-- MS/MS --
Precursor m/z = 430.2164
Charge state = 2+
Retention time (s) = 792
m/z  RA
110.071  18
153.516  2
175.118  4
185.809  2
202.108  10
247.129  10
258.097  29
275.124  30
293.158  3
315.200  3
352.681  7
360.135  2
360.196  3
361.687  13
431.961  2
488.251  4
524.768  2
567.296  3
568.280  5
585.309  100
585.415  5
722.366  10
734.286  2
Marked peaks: 585.309: y6 | 293.158: y6^2 | 722.366: y7 | 361.687: y7^2 | 275.124: b2 | 488.251: b4 | 568.280: y6-NH3 | 247.129: a2 | 110.071: immonium H
Peptide candidates:
1) HHGRQAPG: low, 60%
2) another sequence or form: low, 40%
Neutral mass: 858.418 Da

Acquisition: Taxon: Homo sapiens. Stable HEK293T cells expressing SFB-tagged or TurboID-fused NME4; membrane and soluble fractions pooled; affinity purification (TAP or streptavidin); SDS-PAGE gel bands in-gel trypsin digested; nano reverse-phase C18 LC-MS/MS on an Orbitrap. Experimental condition: strain: HEK293T; material: cells; treatment: bait: NME4. The protein sample was treated with trypsin for digestion. Instrument: Q Exactive HF, HCD.